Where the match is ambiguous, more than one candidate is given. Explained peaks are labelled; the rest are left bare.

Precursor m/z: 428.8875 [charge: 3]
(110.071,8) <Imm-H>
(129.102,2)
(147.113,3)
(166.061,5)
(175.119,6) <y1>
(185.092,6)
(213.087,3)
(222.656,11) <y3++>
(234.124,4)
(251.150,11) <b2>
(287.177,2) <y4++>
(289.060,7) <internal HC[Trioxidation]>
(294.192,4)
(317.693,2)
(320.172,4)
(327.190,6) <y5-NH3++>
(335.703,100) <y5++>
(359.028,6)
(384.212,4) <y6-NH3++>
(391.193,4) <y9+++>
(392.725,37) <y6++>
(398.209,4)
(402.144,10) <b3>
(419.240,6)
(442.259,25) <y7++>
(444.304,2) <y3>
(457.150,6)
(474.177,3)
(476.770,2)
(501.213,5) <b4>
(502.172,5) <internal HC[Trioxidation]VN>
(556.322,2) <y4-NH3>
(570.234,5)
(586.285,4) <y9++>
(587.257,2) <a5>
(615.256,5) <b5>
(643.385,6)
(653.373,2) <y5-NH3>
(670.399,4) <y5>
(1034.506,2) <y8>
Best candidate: IHC[Trioxidation]VNPEIRR
Match probability: 90%
Modified residues: trioxidation on C3; Precursor mass error: +0.2 ppm; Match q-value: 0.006; Species: Caenorhabditis elegans; Observed mass: 1283.641 Da; Residues whose order the peaks leave open: I8-R9

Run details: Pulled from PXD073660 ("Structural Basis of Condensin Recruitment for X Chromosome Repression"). Organism of origin: Caenorhabditis elegans. Sample conditions: treatment: BS3 cross-linking; dose: 0.5 mM BS3; extract: in-gel trypsin digest of cross-linked bands. Cleavage enzyme: trypsin. Data acquired on Orbitrap Ascend.